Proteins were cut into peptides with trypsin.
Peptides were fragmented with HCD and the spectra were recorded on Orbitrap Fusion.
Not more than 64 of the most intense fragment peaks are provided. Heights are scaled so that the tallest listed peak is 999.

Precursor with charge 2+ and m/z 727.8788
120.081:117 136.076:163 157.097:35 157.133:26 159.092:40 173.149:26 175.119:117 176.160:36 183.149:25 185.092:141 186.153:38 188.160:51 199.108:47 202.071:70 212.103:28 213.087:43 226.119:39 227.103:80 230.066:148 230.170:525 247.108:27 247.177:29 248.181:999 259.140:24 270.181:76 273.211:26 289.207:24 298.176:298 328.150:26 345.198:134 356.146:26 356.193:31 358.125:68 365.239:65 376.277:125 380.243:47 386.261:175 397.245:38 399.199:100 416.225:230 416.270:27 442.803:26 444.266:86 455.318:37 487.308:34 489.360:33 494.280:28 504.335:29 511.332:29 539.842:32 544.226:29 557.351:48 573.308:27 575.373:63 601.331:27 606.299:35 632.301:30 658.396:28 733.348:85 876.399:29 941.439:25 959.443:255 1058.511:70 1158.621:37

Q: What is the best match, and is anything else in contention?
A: (ac)-AALVVPETSEPGSR
Confidence: very high, 99%

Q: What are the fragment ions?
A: y1 at 175.12 | y4 at 416.23 | y6 at 632.30 | y7 at 733.35 | y9 at 959.44 | y10 at 1058.51 | b2 at 185.09 | b3 at 298.18 | b4 at 397.25 | y4-NH3 at 399.20 | y9-H2O at 941.44 | a2 at 157.10 | a3 at 270.18 | internal PET at 328.15 | internal PETSE at 544.23

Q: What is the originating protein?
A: 2-(3-amino-3-carboxypropyl)histidine synthase subunit 1 (Dph1, B2RYK2), residues 2 to 15.

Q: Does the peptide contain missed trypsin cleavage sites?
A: None were missed.

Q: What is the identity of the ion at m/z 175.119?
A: The peak at m/z 175.119 is the ion y1, which here means the last residue (R), charge 1+.